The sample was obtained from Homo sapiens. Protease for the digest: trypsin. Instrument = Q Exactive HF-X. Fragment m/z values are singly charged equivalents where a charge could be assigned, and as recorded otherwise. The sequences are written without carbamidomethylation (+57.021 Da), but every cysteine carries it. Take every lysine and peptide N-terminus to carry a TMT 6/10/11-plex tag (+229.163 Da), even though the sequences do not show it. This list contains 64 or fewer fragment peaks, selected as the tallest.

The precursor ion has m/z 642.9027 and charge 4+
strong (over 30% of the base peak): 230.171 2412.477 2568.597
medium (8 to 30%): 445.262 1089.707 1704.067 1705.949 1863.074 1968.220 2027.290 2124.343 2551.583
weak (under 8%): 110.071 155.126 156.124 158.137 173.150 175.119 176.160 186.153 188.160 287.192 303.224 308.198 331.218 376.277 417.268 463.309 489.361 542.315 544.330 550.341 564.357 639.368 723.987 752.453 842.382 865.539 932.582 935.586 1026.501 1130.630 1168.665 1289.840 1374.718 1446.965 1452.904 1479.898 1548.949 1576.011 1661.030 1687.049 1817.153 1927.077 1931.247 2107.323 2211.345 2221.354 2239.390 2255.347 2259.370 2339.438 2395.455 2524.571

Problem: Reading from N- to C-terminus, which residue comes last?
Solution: K (lysine).

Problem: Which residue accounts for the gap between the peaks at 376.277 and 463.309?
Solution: The step is 87.032; serine (S) has residue mass 87.032 and matches it.

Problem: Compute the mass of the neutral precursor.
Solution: The m/z less the proton mass (1.00728), all multiplied by 4, is 2567.582 Da.

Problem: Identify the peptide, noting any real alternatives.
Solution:
* TNPPLIQEKPAKTSK, 0.99

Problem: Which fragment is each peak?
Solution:
376.277 → y1
463.309 → y2
564.357 → y3
1089.707 → y6
1446.965 → y7
723.987 → y7++
1576.011 → y8
1704.067 → y9
1817.153 → y10
2027.290 → y12
2124.343 → y13
331.218 → b1
445.262 → b2
542.315 → b3
639.368 → b4
752.453 → b5
865.539 → b6
1479.898 → b9
1687.049 → y9-NH3
2107.323 → y13-NH3
2221.354 → y14-NH3
303.224 → a1
417.268 → a2
2568.597 → precursor
308.198 → int. PPL
230.171 → cleaved tag

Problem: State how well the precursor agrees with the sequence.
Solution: The calculated value is m/z 642.9028, and the resulting error is -0.2 ppm.

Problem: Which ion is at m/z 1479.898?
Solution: m/z 1479.898, ion b9, the first 9 residues (TNPPLIQEK), charge 1+.